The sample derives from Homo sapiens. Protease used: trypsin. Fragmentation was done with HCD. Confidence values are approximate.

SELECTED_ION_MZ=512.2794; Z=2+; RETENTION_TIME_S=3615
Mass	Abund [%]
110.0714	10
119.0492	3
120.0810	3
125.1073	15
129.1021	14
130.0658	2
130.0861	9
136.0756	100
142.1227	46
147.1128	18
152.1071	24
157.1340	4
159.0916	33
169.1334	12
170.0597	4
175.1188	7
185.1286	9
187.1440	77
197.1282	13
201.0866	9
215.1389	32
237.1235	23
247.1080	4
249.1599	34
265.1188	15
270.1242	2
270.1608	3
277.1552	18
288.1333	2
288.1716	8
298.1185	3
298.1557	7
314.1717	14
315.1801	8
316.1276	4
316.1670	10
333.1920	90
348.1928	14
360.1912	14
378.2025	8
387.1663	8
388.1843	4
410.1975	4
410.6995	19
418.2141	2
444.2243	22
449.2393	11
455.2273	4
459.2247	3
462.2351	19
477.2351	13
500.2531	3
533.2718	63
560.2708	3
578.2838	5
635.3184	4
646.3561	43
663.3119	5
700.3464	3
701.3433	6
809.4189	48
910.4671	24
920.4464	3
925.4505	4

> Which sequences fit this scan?
LTYIAEWK (0.99)

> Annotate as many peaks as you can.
[(129.1021, "y1-18"), (130.0861, "y1-17"), (136.0756, "imm. Y"), (147.1128, "y1"), (157.1340, "internal IA-28"), (159.0916, "imm. W"), (185.1286, "internal IA"), (187.1440, "a2"), (197.1282, "b2-18"), (201.0866, "internal AE"), (215.1389, "b2"), (237.1235, "internal TY-28"), (247.1080, "internal TY-18"), (249.1599, "internal YI-28"), (265.1188, "internal TY"), (277.1552, "internal YI"), (288.1333, "internal EW-28"), (298.1185, "internal EW-18"), (314.1717, "internal IAE"), (315.1801, "y2-18"), (316.1276, "internal EW"), (316.1670, "y2-17"), (333.1920, "y2"), (348.1928, "internal YIA"), (360.1912, "b3-18"), (378.2025, "b3"), (387.1663, "internal AEW"), (444.2243, "y3-18"), (449.2393, "internal TYIA"), (462.2351, "y3"), (477.2351, "internal YIAE"), (500.2531, "internal IAEW"), (533.2718, "y4"), (646.3561, "y5"), (809.4189, "y6"), (910.4671, "y7")]

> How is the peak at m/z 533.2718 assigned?
m/z 533.2718 is due to y4, that is, the last 4 residues (AEWK), charge 1+.

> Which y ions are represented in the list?
y1, y2, y3, y4, y5, y6 and y7.

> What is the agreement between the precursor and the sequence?
Error +0.6 ppm vs. calculated m/z 512.2791.

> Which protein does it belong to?
Mannosyl-oligosaccharide 1,2-alpha-mannosidase IA (MAN1A1, P33908), residues 456 to 463.